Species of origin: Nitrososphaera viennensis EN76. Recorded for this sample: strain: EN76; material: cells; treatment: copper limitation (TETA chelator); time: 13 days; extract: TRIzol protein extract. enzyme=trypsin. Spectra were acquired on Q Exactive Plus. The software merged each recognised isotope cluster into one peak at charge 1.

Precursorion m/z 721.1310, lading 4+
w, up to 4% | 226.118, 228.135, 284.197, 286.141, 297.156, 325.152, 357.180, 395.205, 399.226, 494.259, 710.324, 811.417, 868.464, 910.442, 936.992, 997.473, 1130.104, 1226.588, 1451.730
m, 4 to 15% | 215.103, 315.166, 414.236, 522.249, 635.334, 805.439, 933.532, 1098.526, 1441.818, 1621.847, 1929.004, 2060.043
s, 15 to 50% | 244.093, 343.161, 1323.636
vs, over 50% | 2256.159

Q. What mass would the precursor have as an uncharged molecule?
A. First m/z − 1.00728, then × 4: 2880.495 Da.

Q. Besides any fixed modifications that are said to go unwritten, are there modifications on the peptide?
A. No, none.

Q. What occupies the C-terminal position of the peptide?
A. Arginine [R].

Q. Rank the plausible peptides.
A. AIVDAGVPVMGHIGLKPQTSSLWEGYR 99%

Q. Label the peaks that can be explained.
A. internal VD at 215.10, internal PQ at 226.12, internal AGV at 228.14, internal DAG at 244.09, b3 at 284.20, internal VDA at 286.14, internal VDAG at 343.16, y3 at 395.21, b4 at 399.23, internal PVMGH at 522.25, internal PVMGHI at 635.33, y5 at 710.32, y14^2+ at 811.42, y7 at 910.44, y8 at 997.47, y9 at 1098.53, y10 at 1226.59, y11 at 1323.64, y12 at 1451.73, y14 at 1621.85, y17 at 1929.00, y18 at 2060.04, y20 at 2256.16

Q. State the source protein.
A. 3-methyl-2-oxobutanoate hydroxymethyltransferase (panB, A0A060HQJ9), residues 130 to 156.

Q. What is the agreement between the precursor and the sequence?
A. The error is -0.3 ppm, given a calculated m/z of 721.1312.

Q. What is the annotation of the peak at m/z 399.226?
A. The annotation at m/z 399.226 is b4, which stands for the first 4 residues (AIVD), charge 1+.